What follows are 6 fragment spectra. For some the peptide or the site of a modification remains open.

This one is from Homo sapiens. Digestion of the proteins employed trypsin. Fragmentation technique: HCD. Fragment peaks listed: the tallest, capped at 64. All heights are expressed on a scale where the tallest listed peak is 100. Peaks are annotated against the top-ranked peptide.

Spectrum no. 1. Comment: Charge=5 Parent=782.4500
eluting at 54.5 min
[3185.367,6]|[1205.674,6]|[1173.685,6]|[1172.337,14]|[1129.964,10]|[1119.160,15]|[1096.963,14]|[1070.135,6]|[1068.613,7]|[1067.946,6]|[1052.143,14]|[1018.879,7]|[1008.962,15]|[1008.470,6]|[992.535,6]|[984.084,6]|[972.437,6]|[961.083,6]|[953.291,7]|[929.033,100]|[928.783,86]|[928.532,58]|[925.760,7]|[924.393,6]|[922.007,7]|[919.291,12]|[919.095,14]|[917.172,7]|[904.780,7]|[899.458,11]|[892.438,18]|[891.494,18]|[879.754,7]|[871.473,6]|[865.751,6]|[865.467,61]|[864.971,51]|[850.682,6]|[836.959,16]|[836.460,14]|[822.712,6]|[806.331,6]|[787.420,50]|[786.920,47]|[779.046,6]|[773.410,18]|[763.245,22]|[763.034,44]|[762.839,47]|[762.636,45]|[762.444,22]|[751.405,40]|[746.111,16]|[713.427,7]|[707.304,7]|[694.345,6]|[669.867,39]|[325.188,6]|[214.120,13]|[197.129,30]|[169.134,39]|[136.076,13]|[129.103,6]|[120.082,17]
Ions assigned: y11(2+) at 669.867 | y12(2+) at 751.405 | y13(2+) at 786.920 | y14(2+) at 836.460 | y15(2+) at 864.971 | y24(3+) at 917.172 | y31(3+) at 1172.337 | b2 at 197.129 | b21(3+) at 746.111 | b8-NH3 at 787.420 | a2 at 169.134 | PVQ internal at 325.188 | immonium F at 120.082 | immonium Y at 136.076 | y14(2+) isotope at 836.959 | y15(2+) isotope at 865.467
Match: VPPVQVSPLIKLGRYSALFLGVAYGATRYNYLKPR as its M+1 isotope
Probability correct: 0.40
Other contenders: VPPVQ[Deamidated]VSPLIKLGRYSALFLGVAYGATRYNYLKPR 0.20
Deamidation and a 13C precursor both add about 1 Da.

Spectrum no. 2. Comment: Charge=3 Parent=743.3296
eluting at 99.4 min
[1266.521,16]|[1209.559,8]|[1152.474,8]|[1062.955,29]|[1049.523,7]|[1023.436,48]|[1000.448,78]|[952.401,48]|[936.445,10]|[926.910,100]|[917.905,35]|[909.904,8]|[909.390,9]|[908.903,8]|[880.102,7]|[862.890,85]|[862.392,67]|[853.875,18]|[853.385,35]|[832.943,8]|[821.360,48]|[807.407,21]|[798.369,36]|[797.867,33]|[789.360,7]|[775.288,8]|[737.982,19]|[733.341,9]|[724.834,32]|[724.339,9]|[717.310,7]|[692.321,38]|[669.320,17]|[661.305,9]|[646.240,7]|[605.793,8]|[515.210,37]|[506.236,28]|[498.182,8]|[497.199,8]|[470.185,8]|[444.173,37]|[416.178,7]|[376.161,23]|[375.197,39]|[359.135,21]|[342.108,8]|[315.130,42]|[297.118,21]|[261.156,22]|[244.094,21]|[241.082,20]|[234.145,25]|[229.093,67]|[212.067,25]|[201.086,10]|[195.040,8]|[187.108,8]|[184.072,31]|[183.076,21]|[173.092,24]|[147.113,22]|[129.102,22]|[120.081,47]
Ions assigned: y1 at 147.113 | y2 at 234.145 | y7 at 807.407 | y8 at 936.445 | y9 at 1049.523 | y10 at 1209.559 | y11(2+) at 669.320 | y12(2+) at 733.341 | y13(2+) at 797.867 | y14(2+) at 862.392 | y15(2+) at 926.910 | y16(2+) at 1000.448 | b2 at 229.093 | b3 at 376.161 | y1-H2O at 129.102 | y12-H2O(2+) at 724.339 | y12-NH3(2+) at 724.834 | y13-NH3(2+) at 789.360 | y14-H2O(2+) at 853.385 | y14-NH3(2+) at 853.875 | y15-H2O(2+) at 917.905 | b2-NH3 at 212.067 | b3-NH3 at 359.135 | EEQQ internal at 515.210 | immonium F at 120.081 | y13(2+) isotope at 798.369 | y14(2+) isotope at 862.890
Match: NNFEEEQQC[Carbamidomethyl]LESC[Carbamidomethyl]RGISK
Probability correct: 0.99
Molecular formula: C89H142N28O35S2 | Precursor mass error: +1.6 ppm | Cleavages seen: 12 of 17 | Protein match: Kunitz-type protease inhibitor 1 (SPINT1, O43278)

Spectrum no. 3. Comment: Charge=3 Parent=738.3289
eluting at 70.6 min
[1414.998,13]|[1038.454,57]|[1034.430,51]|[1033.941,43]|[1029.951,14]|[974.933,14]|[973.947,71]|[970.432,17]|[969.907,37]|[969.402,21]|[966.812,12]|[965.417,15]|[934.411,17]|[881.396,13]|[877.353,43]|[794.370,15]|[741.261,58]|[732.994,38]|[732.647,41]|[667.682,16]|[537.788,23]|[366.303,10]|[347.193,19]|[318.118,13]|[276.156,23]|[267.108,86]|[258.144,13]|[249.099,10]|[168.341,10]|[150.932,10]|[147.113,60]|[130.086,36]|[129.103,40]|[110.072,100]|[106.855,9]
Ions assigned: y1 at 147.113 | y2 at 276.156 | y3 at 347.193 | y9(2+) at 537.788 | y14(2+) at 794.370 | y17(2+) at 973.947 | y18(2+) at 1038.454 | b2 at 267.108 | b6 at 741.261 | b15(2+) at 877.353 | b17(2+) at 969.402 | b18(2+) at 1033.941 | y1-H2O at 129.103 | y1-NH3 at 130.086 | y2-H2O at 258.144 | y17-NH3(2+) at 965.417 | y18-NH3(2+) at 1029.951 | b2-H2O at 249.099 | p-NH3(3+) at 732.647 | immonium H at 110.072 | b17(2+) isotope at 969.907
Match: HEC[Carbamidomethyl]QAN[Deamidated]GPEDLNRAC[Carbamidomethyl]IAEK
Probability correct: 0.98
Molecular formula: C88H141N29O34S2 | Precursor mass error: +0.5 ppm | Cleavages seen: 9 of 18 | Protein match: Destrin (DSTN, P60981)

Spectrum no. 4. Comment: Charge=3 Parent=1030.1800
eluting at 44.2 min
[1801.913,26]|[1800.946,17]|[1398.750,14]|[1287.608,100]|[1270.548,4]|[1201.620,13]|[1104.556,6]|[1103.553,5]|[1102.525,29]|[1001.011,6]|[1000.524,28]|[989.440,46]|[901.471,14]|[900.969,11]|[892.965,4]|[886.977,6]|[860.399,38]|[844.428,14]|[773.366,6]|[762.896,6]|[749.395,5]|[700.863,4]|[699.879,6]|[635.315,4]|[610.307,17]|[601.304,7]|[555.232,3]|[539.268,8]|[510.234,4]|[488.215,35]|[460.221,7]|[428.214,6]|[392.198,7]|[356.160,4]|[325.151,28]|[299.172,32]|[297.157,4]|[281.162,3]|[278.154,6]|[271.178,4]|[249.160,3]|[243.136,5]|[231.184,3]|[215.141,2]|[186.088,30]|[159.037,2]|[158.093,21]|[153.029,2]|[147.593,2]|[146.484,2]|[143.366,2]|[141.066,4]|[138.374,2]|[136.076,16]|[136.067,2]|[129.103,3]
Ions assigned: y2 at 278.154 | y3 at 392.198 | y4 at 539.268 | y5 at 610.307 | y6 at 773.366 | y7 at 860.399 | y8 at 989.440 | y9 at 1102.525 | y11 at 1287.608 | b5(2+) at 325.151 | b15(2+) at 901.471 | y1-H2O at 129.103 | b15-NH3(2+) at 892.965 | NA-CO internal at 158.093 | NA internal at 186.088 | LE-CO internal at 215.141 | LE internal at 243.136 | AAK internal at 271.178 | NAL internal at 299.172 | NALE internal at 428.214 | immonium Y at 136.076
Match: [Acetyl]-YKAEDEVQREKIAAKNALESYAFNMK
Probability correct: 0.90
Molecular formula: C136H214N36O44S | Precursor mass error: -5.0 ppm | Cleavages seen: 10 of 25 | Protein match: Heat shock 70 kDa protein 1-like (HSPA1L, P34931)

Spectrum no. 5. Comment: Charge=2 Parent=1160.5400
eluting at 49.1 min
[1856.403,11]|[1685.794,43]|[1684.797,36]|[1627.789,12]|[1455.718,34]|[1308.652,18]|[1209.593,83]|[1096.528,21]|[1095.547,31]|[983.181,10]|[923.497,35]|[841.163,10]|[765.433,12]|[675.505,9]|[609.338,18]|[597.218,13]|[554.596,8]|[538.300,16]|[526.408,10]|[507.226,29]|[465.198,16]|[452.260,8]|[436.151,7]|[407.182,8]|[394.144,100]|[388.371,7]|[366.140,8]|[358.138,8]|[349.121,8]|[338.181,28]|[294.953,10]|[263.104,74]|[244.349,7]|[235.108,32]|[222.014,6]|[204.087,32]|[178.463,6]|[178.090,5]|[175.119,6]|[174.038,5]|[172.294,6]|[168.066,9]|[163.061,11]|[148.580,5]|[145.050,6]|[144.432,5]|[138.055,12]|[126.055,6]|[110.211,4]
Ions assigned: y1 at 175.119 | y2 at 338.181 | y4 at 538.300 | y5 at 609.338 | y7 at 765.433 | y9 at 923.497 | y11 at 1095.547 | y12 at 1209.593 | y13 at 1308.652 | y14 at 1455.718 | y16 at 1627.789 | y17 at 1684.797 | b2 at 263.104 | b3 at 394.144 | b4 at 507.226 | a2 at 235.108 | QGGD internal at 358.138 | y17 isotope at 1685.794
Match: DFMIQGGDFVNGDGTGVASIYR as its M+1 isotope
Probability correct: 0.90
Molecular formula: C101H151N27O34S | Cleavages seen: 15 of 21 | Protein match: Peptidyl-prolyl cis-trans isomerase H (PPIH, O43447)

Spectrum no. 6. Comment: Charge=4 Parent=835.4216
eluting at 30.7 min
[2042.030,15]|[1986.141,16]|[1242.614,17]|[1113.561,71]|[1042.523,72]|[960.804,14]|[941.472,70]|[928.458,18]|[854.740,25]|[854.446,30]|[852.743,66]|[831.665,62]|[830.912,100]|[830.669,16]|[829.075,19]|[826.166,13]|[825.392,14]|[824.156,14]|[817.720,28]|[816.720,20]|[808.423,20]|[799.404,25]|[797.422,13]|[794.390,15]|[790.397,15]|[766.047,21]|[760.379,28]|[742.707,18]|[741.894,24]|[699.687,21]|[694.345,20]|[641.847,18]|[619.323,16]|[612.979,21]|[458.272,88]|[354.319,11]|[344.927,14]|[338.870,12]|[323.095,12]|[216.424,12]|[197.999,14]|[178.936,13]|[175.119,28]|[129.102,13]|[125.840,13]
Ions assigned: y1 at 175.119 | y4 at 458.272 | y7 at 797.422 | y8 at 854.446 | y9 at 941.472 | y10 at 1042.523 | y11 at 1113.561 | y17(2+) at 928.458 | b13(2+) at 641.847 | b15(2+) at 741.894 | b16(2+) at 799.404 | b20(3+) at 699.687 | b22(3+) at 766.047 | b24(2+) at 1242.614 | b28(3+) at 960.804 | b16-H2O(2+) at 790.397 | p-H2O(4+) at 830.669 | p-NH3(4+) at 830.912
Match: GPPRPRPAPAVGEAEDKENQQATSGPNQPSVR as its M+1 isotope
Probability correct: 0.90
Molecular formula: C139H225N47O49 | Cleavages seen: 11 of 31 | Protein match: Y-box-binding protein 3 (YBX3, P16989)